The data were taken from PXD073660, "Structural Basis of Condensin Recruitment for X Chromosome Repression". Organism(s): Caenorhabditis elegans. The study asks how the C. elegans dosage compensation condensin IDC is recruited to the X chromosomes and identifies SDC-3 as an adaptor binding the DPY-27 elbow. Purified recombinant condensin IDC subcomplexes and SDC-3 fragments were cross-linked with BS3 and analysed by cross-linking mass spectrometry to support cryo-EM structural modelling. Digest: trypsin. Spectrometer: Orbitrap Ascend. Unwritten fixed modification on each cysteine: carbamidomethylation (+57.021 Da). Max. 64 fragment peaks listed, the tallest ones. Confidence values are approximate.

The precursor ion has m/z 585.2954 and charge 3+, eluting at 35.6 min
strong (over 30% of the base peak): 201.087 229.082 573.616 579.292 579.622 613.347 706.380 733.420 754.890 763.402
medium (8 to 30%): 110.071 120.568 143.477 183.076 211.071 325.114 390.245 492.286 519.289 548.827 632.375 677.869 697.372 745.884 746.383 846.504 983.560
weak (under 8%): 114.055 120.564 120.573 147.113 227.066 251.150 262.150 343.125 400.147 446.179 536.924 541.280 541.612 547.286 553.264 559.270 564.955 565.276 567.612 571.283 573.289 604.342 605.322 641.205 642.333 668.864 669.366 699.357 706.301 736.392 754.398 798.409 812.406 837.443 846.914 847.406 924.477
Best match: (+26)-DSNGEEIHLTLESRK (fairly confident)
Mods: an acetaldehyde adduct on the N-terminus | Source protein: Condensin complex subunit dpy-26 (dpy-26, G5EGE9) | Residues: 134-148 | Organism: Caenorhabditis elegans | Residues the ladder does not order: D1-S2, S13-R14
Interpreted peaks: 763.40 -> y13^2 | 706.38 -> y12^2 | 579.62 -> precursor-NH3^3 | 201.09 -> a2 | 579.29 -> precursor-H2O^3 | 733.42 -> y6 | 613.35 -> y10^2 | 754.89 -> y13-NH3^2 | 229.08 -> b2 | 846.50 -> y7 | 492.29 -> y8^2 | 983.56 -> y8 | 548.83 -> y9^2 | 325.11 -> b3-H2O | 677.87 -> y11^2 | 211.07 -> b2-H2O | 390.25 -> y3 | 110.07 -> imm(H) | 632.38 -> y5 | 697.37 -> y12-H2O^2 | 519.29 -> y4 | 343.13 -> b3 | 604.34 -> y10-H2O^2 | 669.37 -> y11-H2O^2 isotope | 400.15 -> b4 | 668.86 -> y11-H2O^2 | 251.15 -> int(IH) | 798.41 -> y14-NH3^2 | 147.11 -> y1 | 754.40 -> y13-H2O^2 | 641.21 -> b6-NH3 | 114.06 -> a1 | 446.18 -> b8-NH3^2